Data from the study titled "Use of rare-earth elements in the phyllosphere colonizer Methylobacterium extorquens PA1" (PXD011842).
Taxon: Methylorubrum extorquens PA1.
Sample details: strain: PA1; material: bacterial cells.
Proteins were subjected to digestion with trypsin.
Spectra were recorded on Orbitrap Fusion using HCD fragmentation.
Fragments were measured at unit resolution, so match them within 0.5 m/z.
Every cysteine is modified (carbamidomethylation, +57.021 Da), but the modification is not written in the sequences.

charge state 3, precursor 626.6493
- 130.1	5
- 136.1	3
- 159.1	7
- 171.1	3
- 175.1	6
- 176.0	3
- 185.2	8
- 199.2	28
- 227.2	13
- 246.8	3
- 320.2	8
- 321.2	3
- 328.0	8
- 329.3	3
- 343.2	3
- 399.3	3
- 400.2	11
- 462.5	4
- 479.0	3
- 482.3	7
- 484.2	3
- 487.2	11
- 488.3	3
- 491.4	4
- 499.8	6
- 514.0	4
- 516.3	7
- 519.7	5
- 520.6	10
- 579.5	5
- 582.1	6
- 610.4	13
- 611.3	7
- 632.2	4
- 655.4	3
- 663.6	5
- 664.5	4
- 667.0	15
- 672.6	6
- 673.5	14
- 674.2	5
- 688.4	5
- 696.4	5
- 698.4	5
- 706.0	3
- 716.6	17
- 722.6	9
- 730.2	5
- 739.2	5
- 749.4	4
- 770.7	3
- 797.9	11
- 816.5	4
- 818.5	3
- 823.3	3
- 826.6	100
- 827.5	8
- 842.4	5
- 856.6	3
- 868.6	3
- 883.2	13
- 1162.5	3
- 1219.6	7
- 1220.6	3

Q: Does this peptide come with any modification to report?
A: Negative.

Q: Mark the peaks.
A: 136.1 -> immonium Y | 175.1 -> y1 | 199.2 -> a2 | 227.2 -> b2 | 516.3 -> y4 | 610.4 -> y11^2 | 667.0 -> y12^2 | 688.4 -> y6 | 698.4 -> b7-H2O | 716.6 -> y13^2 or b7 | 797.9 -> y14^2 | 816.5 -> y7 | 826.6 -> y15^2 | 883.2 -> y16^2 | 1162.5 -> y10 | 1219.6 -> y11 | 1220.6 -> y11 isotope

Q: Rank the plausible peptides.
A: ILGYVLGCGEKGDGFHR, probability 0.99

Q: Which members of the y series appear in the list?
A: y1, y4, y6, y7, y10, y11, y12, y14, y15 and y16.

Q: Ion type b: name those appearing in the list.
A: b2.

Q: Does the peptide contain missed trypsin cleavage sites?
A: The peptide has 1, after K11.

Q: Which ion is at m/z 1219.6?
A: The ion observed at m/z 1219.6 is y11. It represents the last 11 residues (GCGEKGDGFHR), charge 1+.